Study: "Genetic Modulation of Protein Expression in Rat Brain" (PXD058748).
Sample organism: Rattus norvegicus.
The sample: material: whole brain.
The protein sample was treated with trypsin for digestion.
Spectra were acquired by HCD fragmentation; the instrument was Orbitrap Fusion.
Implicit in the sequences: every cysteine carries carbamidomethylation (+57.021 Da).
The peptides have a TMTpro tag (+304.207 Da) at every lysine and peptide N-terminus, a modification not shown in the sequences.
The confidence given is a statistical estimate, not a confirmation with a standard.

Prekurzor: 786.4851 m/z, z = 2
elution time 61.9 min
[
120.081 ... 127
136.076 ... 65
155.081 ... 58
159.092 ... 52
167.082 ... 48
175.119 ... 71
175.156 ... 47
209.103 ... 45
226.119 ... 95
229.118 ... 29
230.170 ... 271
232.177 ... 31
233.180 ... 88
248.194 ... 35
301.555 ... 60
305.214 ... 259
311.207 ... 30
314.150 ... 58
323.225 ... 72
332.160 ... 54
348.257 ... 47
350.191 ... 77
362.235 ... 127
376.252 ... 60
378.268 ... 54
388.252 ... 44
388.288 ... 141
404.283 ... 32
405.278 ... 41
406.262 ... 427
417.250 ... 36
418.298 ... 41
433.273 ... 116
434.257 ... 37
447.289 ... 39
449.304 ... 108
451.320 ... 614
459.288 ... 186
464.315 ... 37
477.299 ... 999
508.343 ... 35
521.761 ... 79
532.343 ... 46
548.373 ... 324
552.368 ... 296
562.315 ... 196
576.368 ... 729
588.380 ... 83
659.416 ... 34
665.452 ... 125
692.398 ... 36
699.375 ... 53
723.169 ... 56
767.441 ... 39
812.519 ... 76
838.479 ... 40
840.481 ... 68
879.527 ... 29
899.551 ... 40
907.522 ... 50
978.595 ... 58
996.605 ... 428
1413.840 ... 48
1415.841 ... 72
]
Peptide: TAVPSFLTK (0.99)
Modified residues: only the fixed ones
Calculated mass: 1570.9580 Da
Explained intensity: 64%
Cleavages seen: 8 of 8
Measured neutral mass: 1570.956 Da
Ion assignments:
Imm-F	120.08
intact tag	305.21
int PSF-H2O	314.15
int PSF	332.16
a(1)	378.27
b(1)	406.26
a(2)	449.30
y(1)	451.32
b(2)-H2O	459.29
b(2)	477.30
a(3)	548.37
y(2)	552.37
b(3)	576.37
y(3)	665.45
y(4)	812.52
a(6)	879.53
y(5)	899.55
b(6)	907.52
y(6)-H2O	978.60
y(6)	996.61